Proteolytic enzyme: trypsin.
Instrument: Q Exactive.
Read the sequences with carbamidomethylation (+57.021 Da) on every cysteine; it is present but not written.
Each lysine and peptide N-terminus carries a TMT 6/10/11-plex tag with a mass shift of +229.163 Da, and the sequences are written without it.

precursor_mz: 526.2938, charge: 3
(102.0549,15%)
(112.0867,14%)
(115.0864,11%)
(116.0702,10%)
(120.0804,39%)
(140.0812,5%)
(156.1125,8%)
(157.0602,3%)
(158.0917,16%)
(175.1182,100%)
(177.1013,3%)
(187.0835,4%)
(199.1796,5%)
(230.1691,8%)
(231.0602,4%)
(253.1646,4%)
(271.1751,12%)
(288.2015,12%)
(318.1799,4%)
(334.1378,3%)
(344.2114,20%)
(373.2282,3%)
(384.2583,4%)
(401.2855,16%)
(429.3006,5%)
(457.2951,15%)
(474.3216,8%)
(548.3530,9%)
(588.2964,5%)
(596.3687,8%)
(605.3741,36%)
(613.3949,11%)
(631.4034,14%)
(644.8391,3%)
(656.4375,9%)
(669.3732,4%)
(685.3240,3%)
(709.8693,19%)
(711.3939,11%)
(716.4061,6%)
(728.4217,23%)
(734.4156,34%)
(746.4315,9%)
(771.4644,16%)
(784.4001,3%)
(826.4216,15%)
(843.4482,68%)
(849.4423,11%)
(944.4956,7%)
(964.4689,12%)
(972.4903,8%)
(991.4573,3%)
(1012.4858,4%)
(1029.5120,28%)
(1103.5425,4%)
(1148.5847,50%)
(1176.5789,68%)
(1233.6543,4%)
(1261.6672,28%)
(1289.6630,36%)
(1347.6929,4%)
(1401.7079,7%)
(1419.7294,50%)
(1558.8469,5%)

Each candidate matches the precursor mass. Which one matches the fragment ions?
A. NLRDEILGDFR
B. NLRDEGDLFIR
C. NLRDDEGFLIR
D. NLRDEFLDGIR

Which one? C, NLRDDEGFLIR.

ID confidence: 99%
Assignments:
175.1182: y1
843.4482: b5
1176.5789: b8
1148.5847: a8
120.0804: immonium F
605.3741: y5
1289.6630: b9
734.4156: y6
1261.6672: a9
1029.5120: b7
728.4217: b4
344.2114: b1
401.2855: y3
158.0917: y1-17
457.2951: b2
826.4216: b5-17
102.0549: immonium E
112.0867: immonium R-17
271.1751: y2-17
964.4689: y8
288.2015: y2
849.4423: y7
711.3939: b4-17
613.3949: b3
548.3530: y4
972.4903: b6
230.1691: tag ion
596.3687: b3-17
944.4956: a6
716.4061: y6-18
429.3006: a2
1012.4858: b7-17
1103.5425: y9-17
1233.6543: y10
231.0602: DD internal
318.1799: GFL internal
384.2583: y3-17
334.1378: EGF internal